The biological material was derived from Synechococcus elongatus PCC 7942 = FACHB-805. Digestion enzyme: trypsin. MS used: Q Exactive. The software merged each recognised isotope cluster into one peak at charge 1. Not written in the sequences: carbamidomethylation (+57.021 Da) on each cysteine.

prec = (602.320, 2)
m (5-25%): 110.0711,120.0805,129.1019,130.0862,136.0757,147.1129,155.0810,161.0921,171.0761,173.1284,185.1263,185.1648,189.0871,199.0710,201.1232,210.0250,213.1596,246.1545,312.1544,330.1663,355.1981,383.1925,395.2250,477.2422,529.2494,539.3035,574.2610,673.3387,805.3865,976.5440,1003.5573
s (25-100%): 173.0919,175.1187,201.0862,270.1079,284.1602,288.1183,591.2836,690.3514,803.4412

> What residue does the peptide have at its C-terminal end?
R, arginine.

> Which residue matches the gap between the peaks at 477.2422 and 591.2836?
Observed 114.0414, residue mass 114.0429, matched to asparagine (N).

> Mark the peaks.
175.1187 (y1) | 477.2422 (y4) | 591.2836 (y5) | 690.3514 (y6) | 803.4412 (y7) | 1003.5573 (y9) | 201.0862 (b2) | 288.1183 (b3) | 574.2610 (y5-NH3) | 270.1079 (b3-H2O) | 383.1925 (b4-H2O) | 173.0919 (a2) | 161.0921 (internal ST-CO) | 171.0761 (internal ST-H2O) | 173.1284 (internal SL-CO) | 185.1648 (internal IV-CO) | 189.0871 (internal ST) | 201.1232 (internal SL) | 213.1596 (internal IV) | 312.1544 (internal ESL-H2O) | 330.1663 (internal ESL)

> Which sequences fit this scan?
AESLIVNSTNR
Confidence in the match: 0.99